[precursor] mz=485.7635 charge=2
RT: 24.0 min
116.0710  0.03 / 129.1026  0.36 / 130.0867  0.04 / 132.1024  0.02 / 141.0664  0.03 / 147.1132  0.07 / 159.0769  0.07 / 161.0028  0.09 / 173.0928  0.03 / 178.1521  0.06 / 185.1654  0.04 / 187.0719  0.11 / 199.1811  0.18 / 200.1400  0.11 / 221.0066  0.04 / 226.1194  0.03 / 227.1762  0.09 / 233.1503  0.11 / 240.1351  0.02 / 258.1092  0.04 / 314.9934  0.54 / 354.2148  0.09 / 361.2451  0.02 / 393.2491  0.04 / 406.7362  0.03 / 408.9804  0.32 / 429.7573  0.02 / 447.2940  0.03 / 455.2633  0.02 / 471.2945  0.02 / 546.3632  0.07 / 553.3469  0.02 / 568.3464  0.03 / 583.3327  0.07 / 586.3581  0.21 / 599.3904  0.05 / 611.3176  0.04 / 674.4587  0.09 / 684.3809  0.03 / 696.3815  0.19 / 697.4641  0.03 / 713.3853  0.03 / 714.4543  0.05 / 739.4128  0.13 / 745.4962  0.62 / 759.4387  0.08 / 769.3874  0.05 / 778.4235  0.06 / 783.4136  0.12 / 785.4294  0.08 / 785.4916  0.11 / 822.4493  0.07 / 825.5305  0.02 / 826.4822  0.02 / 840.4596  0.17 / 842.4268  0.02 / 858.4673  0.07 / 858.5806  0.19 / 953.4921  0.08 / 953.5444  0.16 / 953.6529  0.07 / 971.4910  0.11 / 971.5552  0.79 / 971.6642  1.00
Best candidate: KEDKPVTGP
Estimated probability: 90%
Monoisotopic mass: 969.5131 Da
Mass error: -0.7 ppm
Matched intensity: 2%
Bonds covered: 4 of 8
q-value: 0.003
Taxon: Homo sapiens
Precursor neutral mass: 969.512 Da
Residues the ladder does not order: D3-T7
Matched peaks: 173.0928 y2; 116.0710 y1; 713.3853 y7; 842.4268 y8; 240.1351 b2-H2O
Probably mixed in: IIAKVTAKK (2+, m/z 486.33): 147.1132 y1; 227.1762 b2; 447.2940 y4; 546.3632 y5; 674.4587 y6; 697.4641 b7; 745.4962 y7; 858.5806 y8

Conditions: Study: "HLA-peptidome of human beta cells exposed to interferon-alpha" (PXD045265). The sample under study is from Homo sapiens. Protease treatment was omitted before the peptides were measured. These spectra were measured on Q Exactive HF.